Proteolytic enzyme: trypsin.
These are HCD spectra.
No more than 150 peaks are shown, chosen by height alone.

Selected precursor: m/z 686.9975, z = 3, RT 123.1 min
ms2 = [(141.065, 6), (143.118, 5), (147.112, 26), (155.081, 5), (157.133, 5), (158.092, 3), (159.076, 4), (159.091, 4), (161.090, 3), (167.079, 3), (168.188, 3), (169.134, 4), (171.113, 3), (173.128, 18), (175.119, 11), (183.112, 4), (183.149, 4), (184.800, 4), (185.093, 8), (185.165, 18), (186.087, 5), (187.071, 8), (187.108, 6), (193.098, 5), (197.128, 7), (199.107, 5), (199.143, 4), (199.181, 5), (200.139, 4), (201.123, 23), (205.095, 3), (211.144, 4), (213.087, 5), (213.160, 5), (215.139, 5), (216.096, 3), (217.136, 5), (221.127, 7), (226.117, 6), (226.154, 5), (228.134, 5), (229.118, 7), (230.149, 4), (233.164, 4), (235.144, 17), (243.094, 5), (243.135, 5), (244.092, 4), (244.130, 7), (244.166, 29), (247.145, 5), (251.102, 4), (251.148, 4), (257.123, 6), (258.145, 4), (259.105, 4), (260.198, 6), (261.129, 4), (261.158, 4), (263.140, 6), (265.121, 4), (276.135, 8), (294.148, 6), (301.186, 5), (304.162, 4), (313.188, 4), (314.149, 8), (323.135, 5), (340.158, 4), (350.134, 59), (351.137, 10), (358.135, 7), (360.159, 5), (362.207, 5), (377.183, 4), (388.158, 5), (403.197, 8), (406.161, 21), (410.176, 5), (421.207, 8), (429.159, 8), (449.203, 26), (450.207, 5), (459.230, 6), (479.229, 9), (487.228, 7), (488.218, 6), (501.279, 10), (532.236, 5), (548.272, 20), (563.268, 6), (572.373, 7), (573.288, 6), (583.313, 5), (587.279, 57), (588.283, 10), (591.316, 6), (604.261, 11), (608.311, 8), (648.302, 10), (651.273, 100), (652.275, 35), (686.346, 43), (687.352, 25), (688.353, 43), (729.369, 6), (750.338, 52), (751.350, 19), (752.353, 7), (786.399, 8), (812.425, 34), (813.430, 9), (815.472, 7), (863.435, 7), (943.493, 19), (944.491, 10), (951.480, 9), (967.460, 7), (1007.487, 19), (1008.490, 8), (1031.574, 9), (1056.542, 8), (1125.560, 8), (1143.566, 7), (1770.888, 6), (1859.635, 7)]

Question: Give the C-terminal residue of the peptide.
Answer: Lysine, written K.

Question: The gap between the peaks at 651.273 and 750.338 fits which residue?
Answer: Measured gap 99.065 versus residue mass 99.068: a match to valine (V).

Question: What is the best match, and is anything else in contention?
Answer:
  ADYVVFNGSVGSLVGDNAM[Oxidation]K [firm]

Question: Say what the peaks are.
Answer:
147.112  y1
159.076  a2
187.071  b2
226.117  internal GSV-H2O
230.149  y2-CH4SO
244.130  internal GSV
258.145  internal GSL
259.105  internal NGS
294.148  y2
301.186  y3-CH4SO
350.134  b3
351.137  b3 13C
358.135  internal GDNA
362.207  internal YVV
421.207  a4
449.203  b4
450.207  b4 13C
479.229  y4
548.272  b5
587.279  y6-CH4SO
588.283  y6-CH4SO 13C
651.273  y6
652.275  y6 13C
686.346  y7-CH4SO
687.352  y7-CH4SO 13C
750.338  y7
863.435  y8
1007.487  y10
1008.490  y10 13C

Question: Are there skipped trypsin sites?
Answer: The peptide contains none.

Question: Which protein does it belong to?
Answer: Copper-containing nitrite reductase (B9G79_06270, A0A1Z3N6X4, Bdellovibrio bacteriovorus), residues 213 to 232.

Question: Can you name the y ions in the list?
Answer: y1, y2, y4, y6, y7, y8 and y10.